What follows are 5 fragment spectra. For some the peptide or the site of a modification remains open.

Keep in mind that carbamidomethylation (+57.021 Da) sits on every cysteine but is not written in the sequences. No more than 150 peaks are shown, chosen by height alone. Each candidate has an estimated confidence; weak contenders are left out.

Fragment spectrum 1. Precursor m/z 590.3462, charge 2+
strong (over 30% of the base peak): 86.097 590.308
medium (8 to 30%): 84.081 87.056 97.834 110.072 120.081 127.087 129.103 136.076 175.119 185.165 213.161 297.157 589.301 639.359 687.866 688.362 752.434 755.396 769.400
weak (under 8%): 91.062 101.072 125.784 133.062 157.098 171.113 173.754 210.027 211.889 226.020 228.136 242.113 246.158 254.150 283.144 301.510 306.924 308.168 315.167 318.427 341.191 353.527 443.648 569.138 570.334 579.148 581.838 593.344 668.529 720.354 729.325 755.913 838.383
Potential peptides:
  LGGSILAQVHGK (confidence 99%)
Formula: C52H90N16O15; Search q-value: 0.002
Annotation:
mz,ion
86.097,imm. L/I
752.434,y7+
639.359,y6+
84.081,imm. K-NH3
129.103,y1-H2O+
110.072,imm. H
297.157,b4-H2O+
341.191,y3+
101.072,imm. Q
315.167,b4+
171.113,b2+
581.838,precursor-NH3++
228.136,b3+

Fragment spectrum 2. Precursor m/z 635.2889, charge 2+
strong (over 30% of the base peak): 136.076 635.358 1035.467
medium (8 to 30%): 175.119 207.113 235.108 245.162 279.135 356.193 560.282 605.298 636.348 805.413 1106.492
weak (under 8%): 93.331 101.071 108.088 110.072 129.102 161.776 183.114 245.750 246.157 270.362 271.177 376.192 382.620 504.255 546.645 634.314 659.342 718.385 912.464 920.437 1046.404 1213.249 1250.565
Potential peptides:
  YACM[+15.9949]PAASGGLR (confidence 90%)
Formula: C52H84N16O17S2; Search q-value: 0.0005
Annotation:
mz,ion
136.076,imm. Y
1035.467,y10+
207.113,a2+
235.108,b2+
1106.492,y11+
175.119,y1+
356.193,y8-NH3++
271.177,y2-NH3+

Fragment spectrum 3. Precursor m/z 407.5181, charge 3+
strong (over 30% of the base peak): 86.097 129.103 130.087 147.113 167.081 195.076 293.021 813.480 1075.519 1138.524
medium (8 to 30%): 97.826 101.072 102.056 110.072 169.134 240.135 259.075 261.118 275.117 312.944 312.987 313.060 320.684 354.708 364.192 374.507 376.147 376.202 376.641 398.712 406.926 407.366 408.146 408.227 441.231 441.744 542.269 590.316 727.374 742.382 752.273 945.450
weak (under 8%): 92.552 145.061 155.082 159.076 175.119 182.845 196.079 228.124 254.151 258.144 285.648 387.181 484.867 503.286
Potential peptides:
  QM[+15.9949]AM[+15.9949]HSDLQK (confidence 99%)
Formula: C48H81N15O18S2; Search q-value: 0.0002
Annotation:
mz,ion
129.103,y1-H2O+
147.113,y1+
86.097,imm. L/I
130.087,y1-NH3+
110.072,imm. H
101.072,a1+
945.450,y8+
590.316,y5+
364.192,y6++
259.075,b2-NH3+
727.374,y6+
258.144,y2-NH3+
503.286,y4+

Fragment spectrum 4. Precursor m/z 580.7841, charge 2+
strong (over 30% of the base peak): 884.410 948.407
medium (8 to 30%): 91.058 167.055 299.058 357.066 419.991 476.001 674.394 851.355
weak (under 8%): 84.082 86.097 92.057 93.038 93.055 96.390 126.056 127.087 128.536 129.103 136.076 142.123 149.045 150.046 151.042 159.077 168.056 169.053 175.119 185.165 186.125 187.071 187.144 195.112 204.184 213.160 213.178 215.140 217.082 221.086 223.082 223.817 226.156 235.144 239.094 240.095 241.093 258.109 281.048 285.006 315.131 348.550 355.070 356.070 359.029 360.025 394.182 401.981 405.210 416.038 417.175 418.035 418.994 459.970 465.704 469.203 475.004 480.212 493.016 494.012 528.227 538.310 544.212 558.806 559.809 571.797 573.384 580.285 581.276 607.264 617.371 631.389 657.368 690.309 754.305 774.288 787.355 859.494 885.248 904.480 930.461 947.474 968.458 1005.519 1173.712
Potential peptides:
  VLPPM[+15.9949]SDTER (confidence 99%)
Formula: C48H81N13O18S; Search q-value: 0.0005
Annotation:
mz,ion
948.407,y8+
884.410,y8-CH4SO+
851.355,y7+
185.165,a2+
86.097,imm. L/I
175.119,y1+
213.160,b2+
787.355,y7-CH4SO+
405.210,y3+
754.305,y6+
607.264,y5+
690.309,y6-CH4SO+
417.175,y7-H2O++
465.704,y8-H2O++

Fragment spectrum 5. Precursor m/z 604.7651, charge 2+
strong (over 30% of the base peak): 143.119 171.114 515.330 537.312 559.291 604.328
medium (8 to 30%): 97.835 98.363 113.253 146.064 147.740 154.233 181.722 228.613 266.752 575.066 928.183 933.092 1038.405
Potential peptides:
  AVENTEQM[+15.9949]DR (confidence 60%)
Annotation:
mz,ion
143.119,a2+
171.114,b2+
1038.405,y8+

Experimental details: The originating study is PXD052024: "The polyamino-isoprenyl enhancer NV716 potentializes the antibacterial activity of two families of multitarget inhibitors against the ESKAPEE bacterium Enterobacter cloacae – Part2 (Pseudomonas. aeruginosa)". Sample origin: Pseudomonas aeruginosa BWHPSA046. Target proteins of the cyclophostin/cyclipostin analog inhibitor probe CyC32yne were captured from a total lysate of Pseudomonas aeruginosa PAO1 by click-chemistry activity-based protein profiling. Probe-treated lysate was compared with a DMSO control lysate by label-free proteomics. Digestion was done with trypsin. Measurements were performed with Q Exactive Plus as the instrument. Fragment peaks have been charge-reduced to 1+ wherever their charge could be determined.